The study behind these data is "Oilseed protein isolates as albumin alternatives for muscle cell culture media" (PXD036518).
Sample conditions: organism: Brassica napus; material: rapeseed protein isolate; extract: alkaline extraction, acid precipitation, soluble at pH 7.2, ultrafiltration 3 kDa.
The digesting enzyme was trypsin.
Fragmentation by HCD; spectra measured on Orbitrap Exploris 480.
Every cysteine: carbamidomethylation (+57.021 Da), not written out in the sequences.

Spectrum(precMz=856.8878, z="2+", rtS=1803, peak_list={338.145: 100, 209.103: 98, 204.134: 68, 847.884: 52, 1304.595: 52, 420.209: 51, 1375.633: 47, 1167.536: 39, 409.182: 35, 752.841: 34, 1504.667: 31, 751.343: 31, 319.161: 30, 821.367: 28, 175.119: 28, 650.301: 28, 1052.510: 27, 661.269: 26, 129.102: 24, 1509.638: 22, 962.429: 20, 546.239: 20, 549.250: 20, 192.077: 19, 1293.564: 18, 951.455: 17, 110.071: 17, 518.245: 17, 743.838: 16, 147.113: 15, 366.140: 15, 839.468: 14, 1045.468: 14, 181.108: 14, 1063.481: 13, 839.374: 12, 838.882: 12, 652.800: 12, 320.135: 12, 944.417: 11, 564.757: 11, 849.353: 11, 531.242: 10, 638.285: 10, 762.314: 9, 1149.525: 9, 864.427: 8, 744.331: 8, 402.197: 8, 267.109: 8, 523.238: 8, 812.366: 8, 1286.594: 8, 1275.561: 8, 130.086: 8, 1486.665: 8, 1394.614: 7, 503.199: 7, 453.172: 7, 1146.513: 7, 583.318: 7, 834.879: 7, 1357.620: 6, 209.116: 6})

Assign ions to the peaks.
- imm. H, 110.071
- y1-H2O, 129.102
- y1-NH3, 130.086
- y1, 147.113
- a2, 181.108
- y2, 204.134
- b2, 209.103
- int. HE, 267.109
- y3, 319.161
- b3-H2O, 320.135
- b3, 338.145
- y4-H2O, 402.197
- b4, 409.182
- y4, 420.209
- int. EAHD, 453.172
- y10-NH3(2+), 518.245
- b10-H2O(2+), 523.238
- y5-H2O, 531.242
- b5, 546.239
- y5, 549.250
- b12-H2O(2+), 638.285
- y6, 650.301
- y12(2+), 652.800
- b6, 661.269
- y14-H2O(2+), 743.838
- y14-NH3(2+), 744.331
- y7, 751.343
- y14(2+), 752.841
- b7, 762.314
- y15-H2O(2+), 812.366
- y15(2+), 821.367
- prec-H2O(2+), 847.884
- b8, 849.353
- y8, 864.427
- b9-H2O, 944.417
- y9, 951.455
- b9, 962.429
- b10-H2O, 1045.468
- y10, 1052.510
- b10, 1063.481
- b11-H2O, 1146.513
- y11-H2O, 1149.525
- y11, 1167.536
- b12-H2O, 1275.561
- y12-H2O, 1286.594
- b12, 1293.564
- y12, 1304.595
- y13-H2O, 1357.620
- y13, 1375.633
- b13, 1394.614
- y14-H2O, 1486.665
- y14, 1504.667
- b14, 1509.638

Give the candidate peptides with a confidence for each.
AHEAHDTSLTTETN(deam)GK
Certainty: very strong

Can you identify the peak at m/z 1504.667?
m/z 1504.667 is identified as y14, representing the last 14 residues (EAHDTSLTTETNGK), charge 1+.